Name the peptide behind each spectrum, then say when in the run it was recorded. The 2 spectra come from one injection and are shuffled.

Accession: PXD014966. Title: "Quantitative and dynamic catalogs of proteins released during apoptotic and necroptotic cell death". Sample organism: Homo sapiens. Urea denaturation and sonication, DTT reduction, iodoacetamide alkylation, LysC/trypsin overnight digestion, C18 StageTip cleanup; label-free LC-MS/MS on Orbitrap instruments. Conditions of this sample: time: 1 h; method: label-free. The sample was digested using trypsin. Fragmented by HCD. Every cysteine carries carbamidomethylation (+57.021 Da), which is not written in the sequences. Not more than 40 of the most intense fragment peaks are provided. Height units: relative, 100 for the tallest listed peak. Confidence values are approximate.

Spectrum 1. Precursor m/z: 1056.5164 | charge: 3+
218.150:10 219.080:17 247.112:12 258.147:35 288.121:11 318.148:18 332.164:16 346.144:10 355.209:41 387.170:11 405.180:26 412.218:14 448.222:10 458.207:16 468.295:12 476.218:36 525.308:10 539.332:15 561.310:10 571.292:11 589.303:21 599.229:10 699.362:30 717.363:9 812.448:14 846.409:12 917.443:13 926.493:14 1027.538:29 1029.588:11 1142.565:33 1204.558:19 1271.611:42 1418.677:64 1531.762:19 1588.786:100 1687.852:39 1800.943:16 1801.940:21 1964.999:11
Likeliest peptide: SAVM(ox)ALQEASEAYLVGLFEDTNLCAIHAK [almost certain, 99%]
Explained peaks:
218.150 10 y2
219.080 17 int. M(ox)A
247.112 12 int. VM(ox)
258.147 35 b3
288.121 11 int. EAS
318.148 18 int. AVM(ox)
332.164 16 int. M(ox)AL
346.144 10 unassigned
355.209 41 y3
387.170 11 b4-18
405.180 26 b4
412.218 14 b5-64
448.222 10 a5
458.207 16 b5-18
468.295 12 y4
476.218 36 b5
525.308 10 b6-64
539.332 15 y5
561.310 10 a6
571.292 11 b6-18
589.303 21 b6
599.229 10 unassigned
699.362 30 y6
717.363 9 b7
812.448 14 y7
846.409 12 b8
917.443 13 b9
926.493 14 y8
1027.538 29 y9
1029.588 11 unassigned
1142.565 33 y10
1204.558 19 b12
1271.611 42 y11
1418.677 64 y12
1531.762 19 y13
1588.786 100 y14
1687.852 39 y15
1800.943 16 y16
1801.940 21 y16 isotope
1964.999 11 unassigned
Eluted at 98.1 min

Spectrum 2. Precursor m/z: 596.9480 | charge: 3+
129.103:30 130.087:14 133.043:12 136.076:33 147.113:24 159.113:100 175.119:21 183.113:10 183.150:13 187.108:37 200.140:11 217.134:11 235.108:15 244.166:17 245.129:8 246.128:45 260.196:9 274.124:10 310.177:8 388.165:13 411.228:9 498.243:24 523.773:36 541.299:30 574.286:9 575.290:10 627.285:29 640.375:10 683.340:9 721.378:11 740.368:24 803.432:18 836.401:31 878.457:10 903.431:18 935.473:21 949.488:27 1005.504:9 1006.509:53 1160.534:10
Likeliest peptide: CLNLQEQYLEAHDR [almost certain, 99%]
Explained peaks:
129.103 30 unassigned
130.087 14 unassigned
133.043 12 a1
136.076 33 Imm-Y
147.113 24 unassigned
159.113 100 unassigned
175.119 21 y1
183.113 10 unassigned
183.150 13 unassigned
187.108 37 unassigned
200.140 11 unassigned
217.134 11 unassigned
235.108 15 unassigned
244.166 17 unassigned
245.129 8 unassigned
246.128 45 a2
260.196 9 unassigned
274.124 10 b2
310.177 8 unassigned
388.165 13 b3
411.228 9 unassigned
498.243 24 y4
523.773 36 unassigned
541.299 30 unassigned
574.286 9 unassigned
575.290 10 unassigned
627.285 29 y5
640.375 10 unassigned
683.340 9 unassigned
721.378 11 unassigned
740.368 24 y6
803.432 18 unassigned
836.401 31 unassigned
878.457 10 unassigned
903.431 18 y7
935.473 21 unassigned
949.488 27 unassigned
1005.504 9 unassigned
1006.509 53 unassigned
1160.534 10 y9
Eluted at 52.1 min